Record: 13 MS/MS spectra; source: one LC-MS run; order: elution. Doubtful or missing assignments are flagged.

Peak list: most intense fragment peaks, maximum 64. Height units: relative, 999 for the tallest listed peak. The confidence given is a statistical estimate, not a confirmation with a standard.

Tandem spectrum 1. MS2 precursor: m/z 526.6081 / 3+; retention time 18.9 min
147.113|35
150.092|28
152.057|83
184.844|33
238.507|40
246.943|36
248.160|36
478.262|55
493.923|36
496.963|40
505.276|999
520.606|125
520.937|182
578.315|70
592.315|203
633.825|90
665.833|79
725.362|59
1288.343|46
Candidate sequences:
1. VRRPGPYEVEM[+15.9949]TK (good)
Protein: NADH-quinone oxidoreductase subunit 1 (nqo1, A0A0D8FWY3) | Measured neutral mass: 1576.802 Da | Cleavage: one end was not made by the enzyme | Residues the ladder does not order: V1-E8, V9-E10
Annotated peaks: y(1) = 147.113, y(2) = 248.160, b(8)++ = 478.262, b(10)++ = 592.315, b(11)++ = 665.833, precursor-CH4SO+++ = 505.276, precursor-H2O+++ = 520.606, precursor-NH3+++ = 520.937

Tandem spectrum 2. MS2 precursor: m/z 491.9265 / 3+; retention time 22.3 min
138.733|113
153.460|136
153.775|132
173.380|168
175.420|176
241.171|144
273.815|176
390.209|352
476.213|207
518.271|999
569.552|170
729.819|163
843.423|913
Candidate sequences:
1. VLRQ[+0.9840]Q[+0.9840]SELGAAGSR (tentative)
Measured neutral mass: 1472.758 Da
Annotated peaks: y(4) = 390.209, y(6) = 518.271, b(7) = 843.423

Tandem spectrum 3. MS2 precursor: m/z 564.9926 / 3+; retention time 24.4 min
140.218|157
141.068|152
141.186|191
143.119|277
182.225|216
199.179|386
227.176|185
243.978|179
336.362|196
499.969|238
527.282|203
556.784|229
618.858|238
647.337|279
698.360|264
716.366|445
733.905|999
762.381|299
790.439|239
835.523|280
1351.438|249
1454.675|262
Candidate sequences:
1. IIETSAN[+0.9840]KPVHLTLR (fair)
Measured neutral mass: 1691.956 Da
Annotated peaks: y(7) = 835.523, y(11)++ = 618.858, y(13)++ = 733.905, y(14)++ = 790.439, b(2) = 227.176, a(2) = 199.179

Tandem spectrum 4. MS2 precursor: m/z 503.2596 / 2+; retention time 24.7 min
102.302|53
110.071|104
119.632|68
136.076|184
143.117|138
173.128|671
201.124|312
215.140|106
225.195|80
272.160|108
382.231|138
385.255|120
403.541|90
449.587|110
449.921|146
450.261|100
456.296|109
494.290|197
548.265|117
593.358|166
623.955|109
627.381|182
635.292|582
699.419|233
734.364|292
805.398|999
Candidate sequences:
1. SIAVSNW[+15.9949]GR (fair)
Measured neutral mass: 1004.505 Da
Annotated peaks: y(4) = 548.265, y(5) = 635.292, y(6) = 734.364, y(7) = 805.398, b(2) = 201.124, b(3) = 272.160, a(2) = 173.128

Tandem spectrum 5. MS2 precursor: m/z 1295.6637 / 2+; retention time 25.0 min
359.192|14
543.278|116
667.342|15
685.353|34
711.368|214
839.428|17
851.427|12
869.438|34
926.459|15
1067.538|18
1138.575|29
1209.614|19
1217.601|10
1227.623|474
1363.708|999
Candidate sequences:
1. NTILIMTSN[+0.9840]LGSADLHKSQVGFSR (speculative)
2. N[+0.9840]TILIMTSNLGSADLHKSQVGFSR (speculative)
3. NTILIMTSNLGSADLHKSQ[+0.9840]VGFSR (speculative)
Measured neutral mass: 2589.313 Da
Annotated peaks under the best match: none made

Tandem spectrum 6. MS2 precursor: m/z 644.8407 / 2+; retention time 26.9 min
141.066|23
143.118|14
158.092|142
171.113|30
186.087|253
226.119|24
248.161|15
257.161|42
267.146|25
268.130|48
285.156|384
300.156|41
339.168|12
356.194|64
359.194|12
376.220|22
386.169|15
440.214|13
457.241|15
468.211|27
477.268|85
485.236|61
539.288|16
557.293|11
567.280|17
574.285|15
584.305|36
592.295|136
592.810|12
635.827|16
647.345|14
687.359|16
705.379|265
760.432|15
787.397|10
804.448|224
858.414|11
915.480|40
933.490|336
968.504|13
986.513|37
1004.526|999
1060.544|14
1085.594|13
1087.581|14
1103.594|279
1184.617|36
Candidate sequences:
1. NAVAEVIDTQTK (firm)
Protein: Uncharacterized protein (FEAC_09450, A0A0D8FVC6) | Measured neutral mass: 1287.667 Da | Cleavage: one end was not made by the enzyme | Residues the ladder does not order: N1-A2, T11-K12
Annotated peaks: y(2) = 248.161, y(3) = 376.220, y(4) = 477.268, y(5) = 592.295, y(6) = 705.379, y(7) = 804.448, y(8) = 933.490, y(9) = 1004.526, y(10) = 1103.594, b(2) = 186.087, b(3) = 285.156, b(4) = 356.194, b(5) = 485.236, b(6) = 584.305, y(3)-NH3 = 359.194, y(5)-H2O = 574.285, y(8)-H2O = 915.480, y(9)-H2O = 986.513, y(10)-H2O = 1085.594, b(3)-H2O = 267.146, b(3)-NH3 = 268.130, b(4)-NH3 = 339.168, b(5)-NH3 = 468.211, b(6)-NH3 = 567.280, a(2) = 158.092, a(3) = 257.161, a(5) = 457.241, int. AV-CO = 143.118, int. AV = 171.113, int. VAE = 300.156

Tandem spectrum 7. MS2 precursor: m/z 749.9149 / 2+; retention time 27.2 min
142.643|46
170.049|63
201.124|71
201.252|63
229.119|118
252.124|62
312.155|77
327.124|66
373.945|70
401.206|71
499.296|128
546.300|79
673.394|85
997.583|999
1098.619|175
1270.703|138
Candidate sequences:
1. VETATPQVQASVLR (good)
Protein: Glutamyl-tRNA(Gln) amidotransferase subunit A (gatA1, A0A0D8FW34) | Measured neutral mass: 1497.815 Da | Cleavage: one end was not made by the enzyme | Residues the ladder does not order: V1-E2, T3-A4, P6-V8, Q9-R14
Annotated peaks: y(6) = 673.394, y(9) = 997.583, y(9)++ = 499.296, y(10) = 1098.619, y(12) = 1270.703, b(2) = 229.119, b(4) = 401.206, b(3)-H2O = 312.155, a(2) = 201.124

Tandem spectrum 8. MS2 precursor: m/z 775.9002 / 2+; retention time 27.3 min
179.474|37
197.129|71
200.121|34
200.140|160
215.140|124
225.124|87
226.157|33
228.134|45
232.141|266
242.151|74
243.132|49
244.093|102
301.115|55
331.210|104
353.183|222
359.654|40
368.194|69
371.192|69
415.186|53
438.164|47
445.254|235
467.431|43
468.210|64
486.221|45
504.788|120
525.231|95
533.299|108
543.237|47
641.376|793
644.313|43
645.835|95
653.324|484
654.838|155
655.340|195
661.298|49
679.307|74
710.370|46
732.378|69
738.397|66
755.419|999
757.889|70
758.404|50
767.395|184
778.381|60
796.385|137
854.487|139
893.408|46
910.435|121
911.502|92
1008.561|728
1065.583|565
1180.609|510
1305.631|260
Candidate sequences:
1. ELQDGPGVNPVNVGR (firm)
Protein: Glutathione-independent formaldehyde dehydrogenase (fdhA, A0A0D8FW21) | Measured neutral mass: 1549.786 Da | Cleavage: one end was not made by the enzyme | Residues the ladder does not order: E1-L2, P10-V11, G14-R15
Annotated peaks: y(2) = 232.141, y(3) = 331.210, y(4) = 445.254, y(6) = 641.376, y(7) = 755.419, y(8) = 854.487, y(9) = 911.502, y(10) = 1008.561, y(10)++ = 504.788, y(11) = 1065.583, y(11)++ = 533.299, y(12) = 1180.609, y(13)++ = 654.838, b(2) = 243.132, b(3) = 371.192, b(4) = 486.221, b(5) = 543.237, b(8) = 796.385, b(9) = 910.435, y(7)-NH3 = 738.397, y(13)-H2O++ = 645.835, b(2)-H2O = 225.124, b(3)-H2O = 353.183, b(4)-H2O = 468.210, b(5)-H2O = 525.231, b(7)-H2O = 679.307, b(8)-H2O = 778.381, b(9)-NH3 = 893.408, a(2) = 215.140, precursor-NH3++ = 767.395, int. PV = 197.129, int. LQ = 242.151, int. QD = 244.093, int. QDG = 301.115, int. PGVN = 368.194, y(13)++ 13C = 655.340

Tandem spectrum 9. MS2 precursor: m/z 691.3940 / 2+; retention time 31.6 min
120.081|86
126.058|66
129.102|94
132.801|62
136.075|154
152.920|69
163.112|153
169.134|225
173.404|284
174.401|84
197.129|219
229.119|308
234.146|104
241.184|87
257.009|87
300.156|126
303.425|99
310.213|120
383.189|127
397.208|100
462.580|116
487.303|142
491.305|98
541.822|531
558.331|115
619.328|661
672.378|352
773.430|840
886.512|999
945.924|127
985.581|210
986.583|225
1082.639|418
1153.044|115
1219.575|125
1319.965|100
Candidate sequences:
1. LDAPVLTNAVNVR (firm)
Protein: Electron transfer flavoprotein subunit alpha (etfA, A0A0D8FSW0) | Measured neutral mass: 1380.773 Da | Cleavage: one end was not made by the enzyme | Residues the ladder does not order: L1-D2, V10-R13
Annotated peaks: y(4) = 487.303, y(5) = 558.331, y(6) = 672.378, y(7) = 773.430, y(8) = 886.512, y(9) = 985.581, y(10) = 1082.639, y(10)++ = 541.822, b(2) = 229.119, b(3) = 300.156, b(4) = 397.208, int. PV-CO = 169.134, int. PV = 197.129, int. PVL = 310.213, y(9) 13C = 986.583

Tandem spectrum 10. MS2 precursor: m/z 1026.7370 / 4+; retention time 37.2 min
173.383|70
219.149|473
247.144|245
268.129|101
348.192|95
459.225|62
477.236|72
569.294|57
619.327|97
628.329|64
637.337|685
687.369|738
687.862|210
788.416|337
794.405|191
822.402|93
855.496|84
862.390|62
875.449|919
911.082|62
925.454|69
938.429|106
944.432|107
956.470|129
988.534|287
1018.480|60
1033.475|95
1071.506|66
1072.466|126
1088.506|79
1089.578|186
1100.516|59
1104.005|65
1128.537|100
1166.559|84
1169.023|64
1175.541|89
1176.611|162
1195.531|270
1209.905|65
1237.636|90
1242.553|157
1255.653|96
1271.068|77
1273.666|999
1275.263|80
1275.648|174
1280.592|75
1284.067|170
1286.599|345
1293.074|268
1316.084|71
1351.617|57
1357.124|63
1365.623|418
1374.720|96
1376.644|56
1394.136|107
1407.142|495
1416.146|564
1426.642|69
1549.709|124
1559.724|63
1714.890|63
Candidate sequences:
1. FVTEMNSYAQ[+0.9840]SLGLHHTHYGDPSGVTPSTLSTPSDQLK (tentative)
2. FVTEMN[+0.9840]SYAQSLGLHHTHYGDPSGVTPSTLSTPSDQLK (tentative)
Measured neutral mass: 4102.919 Da
Annotated peaks under the best match: y(6) = 687.369, y(7) = 788.416, y(8) = 875.449, y(9) = 988.534, y(10) = 1089.578, y(11) = 1176.611, y(12) = 1273.666, y(12)++ = 637.337, y(13) = 1374.720, y(13)++ = 687.862, y(17) = 1714.890, y(34)+++ = 1209.905, y(36)+++ = 1286.599, b(2) = 247.144, b(3) = 348.192, b(4) = 477.236, b(21)++ = 1195.531, b(24)++ = 1316.084, b(25)++ = 1365.623, b(26)++ = 1416.146, b(26)+++ = 944.432, y(12)-H2O = 1255.653, y(12)-H2O++ = 628.329, b(4)-H2O = 459.225, b(26)-H2O++ = 1407.142, b(29)-H2O++ = 1549.709, a(2) = 219.149

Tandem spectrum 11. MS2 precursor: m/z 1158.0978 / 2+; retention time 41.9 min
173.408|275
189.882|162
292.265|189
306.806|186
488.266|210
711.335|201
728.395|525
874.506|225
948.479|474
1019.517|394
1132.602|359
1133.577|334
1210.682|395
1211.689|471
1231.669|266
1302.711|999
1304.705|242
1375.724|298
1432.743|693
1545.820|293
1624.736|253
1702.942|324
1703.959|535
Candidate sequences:
1. VDAGIQDALGSGVLAGYPVEDLR (good)
Protein: Elongation factor G (fusA2, A0A0D8FXL9) | Measured neutral mass: 2314.181 Da | Cleavage: one end was not made by the enzyme | Residues the ladder does not order: V1-A8, S11-G12, G16-Y17, P18-R23
Annotated peaks: y(6) = 728.395, y(8) = 948.479, y(9) = 1019.517, y(10) = 1132.602, y(11) = 1231.669, y(13) = 1375.724, y(14) = 1432.743, y(15) = 1545.820

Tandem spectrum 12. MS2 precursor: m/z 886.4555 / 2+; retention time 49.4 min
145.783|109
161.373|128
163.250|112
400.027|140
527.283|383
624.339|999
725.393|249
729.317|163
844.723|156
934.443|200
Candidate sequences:
1. FSGFGNPVQITPPPINS (good)
Protein: Uncharacterized protein (FEAC_30370, A0A0D8FPM5) | Measured neutral mass: 1770.896 Da | Cleavage: one end was not made by the enzyme | Residues the ladder does not order: F1-Q9, P13-S17
Annotated peaks: y(5) = 527.283, y(6) = 624.339, y(7) = 725.393, b(9) = 934.443

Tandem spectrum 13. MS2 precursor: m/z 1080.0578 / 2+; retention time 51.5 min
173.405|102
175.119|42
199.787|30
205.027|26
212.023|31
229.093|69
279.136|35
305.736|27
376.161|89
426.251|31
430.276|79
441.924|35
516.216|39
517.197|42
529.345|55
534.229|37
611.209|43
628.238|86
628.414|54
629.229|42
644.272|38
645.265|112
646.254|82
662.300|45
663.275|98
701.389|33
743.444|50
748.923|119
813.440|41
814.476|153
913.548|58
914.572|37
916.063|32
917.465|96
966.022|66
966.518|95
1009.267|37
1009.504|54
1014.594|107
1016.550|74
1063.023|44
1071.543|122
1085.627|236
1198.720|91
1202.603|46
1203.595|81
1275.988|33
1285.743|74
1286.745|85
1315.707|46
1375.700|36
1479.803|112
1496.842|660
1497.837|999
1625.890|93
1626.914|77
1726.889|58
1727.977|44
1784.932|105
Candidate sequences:
1. NNFGTQ[+0.9840]PNSLATVADVVAALR (firm)
Protein: cysteine-S-conjugate beta-lyase (patB, A0A0D8FX10) | Measured neutral mass: 2158.101 Da | Residues the ladder does not order: G4-T5, P7-N8, A18-L20
Annotated peaks: y(1) = 175.119, y(4) = 430.276, y(5) = 529.345, y(6) = 628.414, y(7) = 743.444, y(8) = 814.476, y(9) = 913.548, y(10) = 1014.594, y(11) = 1085.627, y(12) = 1198.720, y(13) = 1285.743, y(15) = 1496.842, y(15)++ = 748.923, y(16) = 1625.890, y(16)++ = 813.440, y(19)++ = 966.022, b(2) = 229.093, b(3) = 376.161, b(5) = 534.229, b(6) = 663.275, y(15)-NH3 = 1479.803, b(5)-H2O = 516.216, b(5)-NH3 = 517.197, b(6)-H2O = 645.265, b(6)-NH3 = 646.254, precursor-NH3++ = 1071.543, y(19)++ 13C = 966.518, y(13) 13C = 1286.745, y(15) 13C = 1497.837

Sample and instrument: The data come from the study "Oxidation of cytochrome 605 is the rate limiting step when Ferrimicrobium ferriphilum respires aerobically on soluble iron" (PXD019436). The sample originates from Ferrimicrobium acidiphilum DSM 19497. Cells lysed in 1% SDS with sonication, reduced with TCEP, alkylated with iodoacetamide, chloroform-methanol precipitated, trypsin digested, SepPak cleaned, basic reverse phase fractionated into 12 fractions; nano C18 LC on Orbitrap Fusion, DDA HCD. Recorded for this sample: strain: DSM 19497; material: cells. Protease used: trypsin. Instrument and fragmentation method: Orbitrap Fusion, HCD.